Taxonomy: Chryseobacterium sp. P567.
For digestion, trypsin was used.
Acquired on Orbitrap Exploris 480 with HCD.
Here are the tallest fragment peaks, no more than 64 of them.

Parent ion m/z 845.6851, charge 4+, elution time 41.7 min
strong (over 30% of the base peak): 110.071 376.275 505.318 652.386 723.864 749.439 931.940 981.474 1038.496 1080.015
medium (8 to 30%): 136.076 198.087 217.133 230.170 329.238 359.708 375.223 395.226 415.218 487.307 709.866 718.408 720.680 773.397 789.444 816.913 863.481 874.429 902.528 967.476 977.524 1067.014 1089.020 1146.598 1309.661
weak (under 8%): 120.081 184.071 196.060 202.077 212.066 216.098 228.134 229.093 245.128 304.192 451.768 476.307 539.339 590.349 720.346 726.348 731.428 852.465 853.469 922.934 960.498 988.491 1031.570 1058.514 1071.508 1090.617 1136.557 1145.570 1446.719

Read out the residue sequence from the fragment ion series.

Precursor (4+) at m/z 845.6851: neutral mass 3378.711 Da.

y series read C-terminus first; origin at water plus a proton (19.018):
y1 376.275: +357.257 = K(+229.16)
y2 505.318: +129.043 = E
y3 652.386: +147.068 = F
y4 749.439: +97.053 = P
y5 863.481: +114.042 = N
y6 977.524: +114.043 = N
y7 1090.617: +113.093 = L/I
From the last y ion up to MH+: 2289.10 = a stretch that the mass alone does not identify

The b series is read from the N-terminus and starts from a proton (1.007):
b1 329.238: +328.231 = V with the terminal +229.16
b2 476.307: +147.069 = F
b3 590.349: +114.042 = N
b4 718.408: +128.059 = Q
b5 789.444: +71.036 = A
b6 902.528: +113.084 = L/I
b7 1031.570: +129.042 = E
b8 1146.598: +115.028 = D
b9 1309.661: +163.063 = Y
b10 1446.719: +137.058 = H

Joining the ladders at b 1446.719 and y 1090.617: 843.39 = a stretch that the mass alone does not identify

Partial sequence: [TMT6plex]-VFNQALEDYH[843.39 Da]LNNPFEK[TMT6plex]. Any L could be I.

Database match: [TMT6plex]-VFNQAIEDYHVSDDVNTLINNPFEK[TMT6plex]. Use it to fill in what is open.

843.39 = VSDDVNTL (calculated 843.397)
Peptide mass: 3378.714 Da (calculated).

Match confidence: secure
Assignments: 749.44 is y4 | 931.94 is b14^2 | 981.47 is b15^2 | 505.32 is y2 | 1080.02 is b17-H2O^2 | 376.28 is y1 | 723.86 is b10^2 | 1038.50 is b16^2 | 652.39 is y3 | 110.07 is immonium H | 1146.60 is b8 | 773.40 is b11^2 | 230.17 is tag ion | 375.22 is y4^2 | 977.52 is y6 | 789.44 is b5 | 1309.66 is b9 | 863.48 is y5 | 874.43 is b13^2 | 1089.02 is b17^2 | 718.41 is b4 | 487.31 is y2-H2O | 198.09 is int NT-H2O | 217.13 is int PF-CO | 902.53 is b6 | 329.24 is b1 | 136.08 is immonium Y | 816.91 is b12^2 | 960.50 is y6-NH3 | 1031.57 is b7 | 229.09 is int NN | 731.43 is y4-H2O | 216.10 is int NT | 245.13 is int PF | 590.35 is b3 | 476.31 is b2 | 1090.62 is y7 | 1446.72 is b10 | 1136.56 is b18-H2O^2 | 120.08 is immonium F | 1145.57 is b18^2 | 922.93 is b14-H2O^2 | 228.13 is int IN